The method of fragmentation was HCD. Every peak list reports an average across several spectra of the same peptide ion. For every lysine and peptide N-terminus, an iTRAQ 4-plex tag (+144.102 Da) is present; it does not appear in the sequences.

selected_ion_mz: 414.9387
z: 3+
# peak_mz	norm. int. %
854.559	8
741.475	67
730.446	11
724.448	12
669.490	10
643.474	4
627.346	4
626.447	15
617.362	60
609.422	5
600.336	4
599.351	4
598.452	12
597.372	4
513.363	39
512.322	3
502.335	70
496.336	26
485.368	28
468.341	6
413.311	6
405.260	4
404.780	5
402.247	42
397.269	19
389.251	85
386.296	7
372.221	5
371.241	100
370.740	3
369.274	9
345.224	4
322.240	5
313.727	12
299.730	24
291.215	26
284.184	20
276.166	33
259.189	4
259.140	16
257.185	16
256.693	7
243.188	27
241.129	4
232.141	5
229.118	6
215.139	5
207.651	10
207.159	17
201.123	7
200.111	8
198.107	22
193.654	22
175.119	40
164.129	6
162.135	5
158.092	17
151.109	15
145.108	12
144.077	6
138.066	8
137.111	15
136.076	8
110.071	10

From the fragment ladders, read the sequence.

Converting the precursor at m/z 414.9387 (3+) to neutral mass gives 1241.794 Da.

Start at 19.018 (water plus a proton) and follow the y series from the C-terminus:
y1 175.119: +156.101 = R
y2 276.166: +101.047 = T
y3 389.251: +113.085 = L/I
y4 502.335: +113.084 = L/I
y5 617.362: +115.027 = D
y6 730.446: +113.084 = L/I
Delta mass, final y ion to intact peptide (MH+): 512.36 = an unassigned stretch

b series (read from the N-terminus; start 1.007, a proton):
b ion 513.363: +512.356 = an unassigned stretch
b ion 626.447: +113.084 = L/I
b ion 741.475: +115.028 = D
b ion 854.559: +113.084 = L/I
Remainder from the last b ion to MH+ minus water: 370.23 = an unassigned stretch

Sequence with mass gaps: [512.356]LDLLTR. L is written for L/I.

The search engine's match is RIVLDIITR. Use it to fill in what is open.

512.356: (itraq4)-RIV, 512.356 by calculation
Peptide mass: 1241.794 Da (calculated).

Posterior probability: 99%
Annotation:
ion	m/z
tag ion	145.108
b1 2+	151.109
y1-NH3	158.092
y1	175.119
int LD-CO	201.123
b2 2+	207.651
int IT	215.139
int LD	229.118
b3 2+	257.185
y2-NH3	259.140
y2	276.166
b4 2+	313.727
b5 2+	371.241
y3-NH3	372.221
a2	386.296
y3	389.251
b2-NH3	397.269
a3	485.368
b3-NH3	496.336
y4	502.335
b3	513.363
a4	598.452
y5-H2O	599.351
y5-NH3	600.336
b4-NH3	609.422
y5	617.362
b4	626.447
b5-NH3	724.448
y6	730.446
b5	741.475
b6	854.559